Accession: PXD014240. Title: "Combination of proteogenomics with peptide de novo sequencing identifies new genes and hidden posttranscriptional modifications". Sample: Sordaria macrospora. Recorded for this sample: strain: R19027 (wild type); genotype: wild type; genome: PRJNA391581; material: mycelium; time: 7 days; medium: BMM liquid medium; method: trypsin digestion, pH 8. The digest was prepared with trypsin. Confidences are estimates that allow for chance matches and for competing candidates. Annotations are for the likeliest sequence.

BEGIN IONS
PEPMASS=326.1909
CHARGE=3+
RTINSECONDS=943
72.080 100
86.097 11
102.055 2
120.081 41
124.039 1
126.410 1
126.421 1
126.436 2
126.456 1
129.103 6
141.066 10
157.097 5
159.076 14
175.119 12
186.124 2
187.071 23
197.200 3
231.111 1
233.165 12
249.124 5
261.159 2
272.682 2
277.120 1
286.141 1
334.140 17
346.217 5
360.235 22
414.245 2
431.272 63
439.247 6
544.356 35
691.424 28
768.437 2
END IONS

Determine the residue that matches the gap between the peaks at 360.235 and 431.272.
That is a gap of 71.037, so it matches alanine (A) (residue mass 71.037).

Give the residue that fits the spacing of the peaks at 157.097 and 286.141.
The spacing comes out at 129.044. That corresponds to glutamate (E), residue mass 129.043.

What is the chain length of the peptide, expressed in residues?
9 amino acid residues.

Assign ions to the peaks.
72.080,immonium V
86.097,immonium L/I
102.055,immonium E
120.081,immonium F
129.103,a2
157.097,b2
159.076,internal GE-CO
175.119,y1
186.124,internal GK
187.071,internal GE
233.165,internal FL-CO
249.124,internal EF-CO
261.159,internal FL
272.682,y5++
277.120,internal EF
286.141,b3
334.140,internal GEF
346.217,y6++
360.235,y3
414.245,y4-NH3
431.272,y4
439.247,y8++
544.356,y5
691.424,y6

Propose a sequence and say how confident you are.
VGEFLAGKR - 0.99

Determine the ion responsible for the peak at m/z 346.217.
m/z 346.217 is identified as y6++, representing the last 6 residues (FLAGKR), charge 2+.

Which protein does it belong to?
NmrA-like domain-containing protein (SMACR_07474, A0A8S8ZJ84), residues 122 to 130.

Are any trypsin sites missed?
Missed sites: 1, after K8.